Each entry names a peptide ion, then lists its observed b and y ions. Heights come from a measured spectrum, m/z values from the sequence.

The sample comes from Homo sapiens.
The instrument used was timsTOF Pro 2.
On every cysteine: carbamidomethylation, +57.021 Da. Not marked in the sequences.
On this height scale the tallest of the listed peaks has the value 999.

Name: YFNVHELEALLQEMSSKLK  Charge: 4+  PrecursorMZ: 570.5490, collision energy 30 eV
1. 475.324,672 (y4)
2. 475.752,807 (y8^2)
3. 516.743,106 (b8^2)
4. 562.356,403 (y5)
5. 693.396,547 (y6)
6. 809.940,951 (y14^2)
7. 822.439,893 (y7)
8. 903.436,615 (b7)
9. 950.498,509 (y8)
10. 1063.582,749 (y9)
11. 1103.516,999 (b9)
12. 1216.600,692 (b10)
13. 1247.703,730 (y11)

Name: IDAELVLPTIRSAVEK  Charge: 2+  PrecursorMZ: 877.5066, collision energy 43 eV
1. 429.198,793 (b4)
2. 641.350,586 (b6)
3. 754.435,999 (b7)
4. 1000.579,890 (y9)
5. 1113.663,619 (y10)
6. 1212.731,98 (y11)

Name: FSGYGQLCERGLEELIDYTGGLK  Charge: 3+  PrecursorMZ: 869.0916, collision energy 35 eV
1. 235.108,405 (b2)
2. 292.129,397 (b3)
3. 374.240,121 (y4)
4. 433.735,589 (y8^2)
5. 455.193,443 (b4)
6. 475.287,351 (y5)
7. 512.214,506 (b5)
8. 599.769,385 (b10^2)
9. 619.319,456 (y11^2)
10. 638.351,251 (y6)
11. 640.273,501 (b6)
12. 684.822,247 (b12^2)
13. 749.343,799 (b13^2)
14. 753.357,297 (b7)
15. 753.378,849 (y7)
16. 813.865,669 (b14^2)
17. 846.944,514 (y15^2)
18. 866.462,991 (y8)
19. 870.406,669 (b15^2)
20. 913.387,217 (b8)
21. 926.949,510 (b16^2)
22. 926.959,999 (y16^2)
23. 979.546,439 (y9)
24. 983.501,355 (y17^2)
25. 984.462,443 (b17^2)
26. 1042.430,309 (b9)
27. 1047.530,477 (y18^2)
28. 1065.994,259 (b18^2)
29. 1076.041,334 (y19^2)
30. 1108.589,209 (y10)
31. 1116.518,301 (b19^2)
32. 1157.573,322 (y20^2)
33. 1173.539,217 (b21^2)
34. 1186.084,376 (y21^2)
35. 1198.531,180 (b10)
36. 1229.600,385 (y22^2)
37. 1230.081,527 (b22^2)
38. 1237.631,196 (y11)
39. 1368.636,201 (b12)
40. 1497.679,263 (b13)

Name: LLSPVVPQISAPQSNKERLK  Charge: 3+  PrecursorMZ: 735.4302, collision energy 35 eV
1. 510.329,410 (b5)
2. 609.397,516 (b6)
3. 673.436,450 (y5)
4. 685.891,827 (y12^2)
5. 798.447,860 (y14^2)
6. 847.981,893 (y15^2)
7. 897.515,941 (y16^2)
8. 946.042,999 (y17^2)
9. 989.558,647 (y18^2)
10. 1046.100,761 (y19^2)
11. 1099.622,557 (y9)
12. 1170.659,410 (y10)

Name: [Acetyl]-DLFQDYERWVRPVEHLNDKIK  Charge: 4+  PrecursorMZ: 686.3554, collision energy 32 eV
1. 388.292,526 (y3)
2. 555.249,999 (b8^2)
3. 674.888,881 (y11^2)
4. 724.423,795 (y12^2)
5. 817.462,993 (y13^2)
6. 1394.638,460 (b10)

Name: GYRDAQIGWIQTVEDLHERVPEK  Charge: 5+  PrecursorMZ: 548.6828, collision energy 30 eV
1. 346.162,914 (b6^2)
2. 373.208,493 (y3)
3. 431.214,286 (b8^2)
4. 447.743,804 (y7^2)
5. 492.220,658 (b4)
6. 504.285,670 (y8^2)
7. 561.799,926 (y9^2)
8. 626.320,816 (y10^2)
9. 628.378,621 (y5)
10. 675.854,688 (y11^2)
11. 691.316,816 (b6)
12. 695.349,97 (b12^2)
13. 726.378,573 (y12^2)
14. 757.420,877 (y6)
15. 790.407,755 (y13^2)
16. 804.400,250 (b7)
17. 846.949,999 (y14^2)
18. 861.421,566 (b8)
19. 894.479,347 (y7)
20. 968.500,779 (y16^2)
21. 1007.563,530 (y8)
22. 1047.501,493 (b9)
23. 1122.590,469 (y9)
24. 1251.633,402 (y10)
25. 1451.749,274 (y12)